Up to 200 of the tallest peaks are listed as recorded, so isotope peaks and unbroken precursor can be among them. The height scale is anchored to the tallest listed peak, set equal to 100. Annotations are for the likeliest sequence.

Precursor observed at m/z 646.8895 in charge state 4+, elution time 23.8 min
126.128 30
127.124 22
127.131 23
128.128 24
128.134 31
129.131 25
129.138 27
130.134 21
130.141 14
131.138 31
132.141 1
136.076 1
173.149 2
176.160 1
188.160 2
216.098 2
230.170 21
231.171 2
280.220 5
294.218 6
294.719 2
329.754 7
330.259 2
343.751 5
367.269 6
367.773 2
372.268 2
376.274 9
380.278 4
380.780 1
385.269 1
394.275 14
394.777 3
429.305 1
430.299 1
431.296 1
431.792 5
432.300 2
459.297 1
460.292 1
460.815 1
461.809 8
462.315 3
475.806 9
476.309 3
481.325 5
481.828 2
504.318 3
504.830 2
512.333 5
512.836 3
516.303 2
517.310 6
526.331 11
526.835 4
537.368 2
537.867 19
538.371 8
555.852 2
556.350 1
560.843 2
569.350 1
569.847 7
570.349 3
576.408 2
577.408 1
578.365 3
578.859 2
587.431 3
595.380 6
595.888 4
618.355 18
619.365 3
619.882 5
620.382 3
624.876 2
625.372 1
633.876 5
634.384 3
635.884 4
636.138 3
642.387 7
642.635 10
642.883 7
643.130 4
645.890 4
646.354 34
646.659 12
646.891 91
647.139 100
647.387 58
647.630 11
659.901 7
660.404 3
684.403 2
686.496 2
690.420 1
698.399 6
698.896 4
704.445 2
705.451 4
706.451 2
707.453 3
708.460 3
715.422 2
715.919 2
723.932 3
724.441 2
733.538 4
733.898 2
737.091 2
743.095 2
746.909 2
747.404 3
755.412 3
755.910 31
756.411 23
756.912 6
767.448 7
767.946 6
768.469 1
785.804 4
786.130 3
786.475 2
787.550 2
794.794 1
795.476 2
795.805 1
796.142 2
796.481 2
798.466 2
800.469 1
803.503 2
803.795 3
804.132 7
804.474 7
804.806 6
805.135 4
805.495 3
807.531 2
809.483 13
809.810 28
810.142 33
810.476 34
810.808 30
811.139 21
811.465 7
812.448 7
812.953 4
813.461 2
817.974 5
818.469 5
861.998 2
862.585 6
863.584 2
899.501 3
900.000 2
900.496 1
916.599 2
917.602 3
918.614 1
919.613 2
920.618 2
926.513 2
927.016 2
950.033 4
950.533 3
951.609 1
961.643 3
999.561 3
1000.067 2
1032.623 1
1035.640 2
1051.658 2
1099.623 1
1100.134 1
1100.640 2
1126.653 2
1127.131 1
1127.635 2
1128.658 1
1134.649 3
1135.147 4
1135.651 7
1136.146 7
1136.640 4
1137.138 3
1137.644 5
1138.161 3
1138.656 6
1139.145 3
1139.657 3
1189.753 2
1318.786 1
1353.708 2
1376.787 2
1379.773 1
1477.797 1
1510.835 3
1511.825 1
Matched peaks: 647.139: prec 4+ isotope | 646.891: prec 4+ | 647.387: prec 4+ 2nd isotope | 128.134: tag reporter | 131.138: tag reporter | 126.128: tag reporter | 129.138: tag reporter | 129.131: tag reporter | 128.128: tag reporter | 127.131: tag reporter | 127.124: tag reporter | 130.134: tag reporter | 230.170: intact tag | 537.867: y5 2+ | 130.141: tag reporter | 642.635: prec-NH3 4+ | 376.274: y1 | 538.371: y5 2+ isotope | 642.387: prec-H2O 4+ | 642.883: prec-NH3 4+ isotope | 862.585: y3 | 367.269: y2 2+ | 481.325: y4 2+ | 431.792: y3 2+ | 733.538: y2 | 643.130: prec-NH3 4+ 2nd isotope | 1510.835: b12 | 961.643: y4 | 560.843: y16 4+ | 367.773: y2 2+ isotope | 863.584: y3 isotope | 231.171: intact tag isotope | 481.828: y4 2+ isotope | 132.141: tag reporter isotope
Proposed peptides:
  (tmt)-DMQVIVSNVPPTLVEK(tmt)K(tmt) - 0.50
  anything else - 0.50

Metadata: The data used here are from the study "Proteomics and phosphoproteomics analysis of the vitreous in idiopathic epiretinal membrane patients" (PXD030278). The sample was prepared from Homo sapiens. Sample details: material: vitreous humor. Cleavage enzyme: trypsin. Instrument used: Orbitrap Exploris 480. Fragmentation used: HCD.